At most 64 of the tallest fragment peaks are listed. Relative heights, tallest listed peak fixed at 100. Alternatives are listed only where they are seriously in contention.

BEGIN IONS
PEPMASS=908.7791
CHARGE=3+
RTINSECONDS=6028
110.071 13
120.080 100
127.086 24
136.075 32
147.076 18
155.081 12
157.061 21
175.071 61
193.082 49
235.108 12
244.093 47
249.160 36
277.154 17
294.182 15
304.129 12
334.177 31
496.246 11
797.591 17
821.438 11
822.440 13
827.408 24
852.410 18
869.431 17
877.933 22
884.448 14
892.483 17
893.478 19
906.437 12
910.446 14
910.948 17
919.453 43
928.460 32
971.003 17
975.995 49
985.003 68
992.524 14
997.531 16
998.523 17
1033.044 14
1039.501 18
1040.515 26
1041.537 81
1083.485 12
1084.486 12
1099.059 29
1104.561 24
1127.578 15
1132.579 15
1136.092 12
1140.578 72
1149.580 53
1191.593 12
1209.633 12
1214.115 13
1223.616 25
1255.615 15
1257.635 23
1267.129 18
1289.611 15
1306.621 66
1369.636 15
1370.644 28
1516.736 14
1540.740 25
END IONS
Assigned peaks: 110.071 (imm H), 120.080 (imm F), 127.086 (a2+), 155.081 (b2+), 175.071 (y2-H2O+), 193.082 (y2+), 235.108 (int. FS), 496.246 (b5+), 827.408 (b15++), 869.431 (y8+), 877.933 (b16++), 919.453 (b17-H2O++), 928.460 (b17++), 975.995 (b18-H2O++), 985.003 (b18++), 1033.044 (b19-NH3++), 1041.537 (b19++), 1099.059 (b20++), 1104.561 (b10+), 1140.578 (b21-H2O++), 1149.580 (b21++), 1191.593 (b11+), 1214.115 (b22-H2O++), 1257.635 (b23-H2O++), 1306.621 (b12+), 1516.736 (b14+)
Sequence: GPLNNWATHLSDPLHTTIIDTFSSS
Conf.: 99%
PTMs: none; Elemental formula: C121H182N32O40; Calculated monoisotopic mass: 2723.3191 Da; Mass error: -1.3 ppm; Matched intensity: 57%; Precursor neutral mass: 2723.315 Da; Residues the ladder does not order: G1-P2, L3-N5, W6-L10, P13-L14, F22-S23

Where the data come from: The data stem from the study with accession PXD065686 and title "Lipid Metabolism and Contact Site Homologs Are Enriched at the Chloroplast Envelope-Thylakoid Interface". Sample source (organism): Lathyrus oleraceus. Sample details: material: chloroplast membrane fraction; extract: sucrose gradient membrane fraction, in-gel tryptic digest. Digestion: trypsin. Mass spectrometer: Orbitrap Eclipse.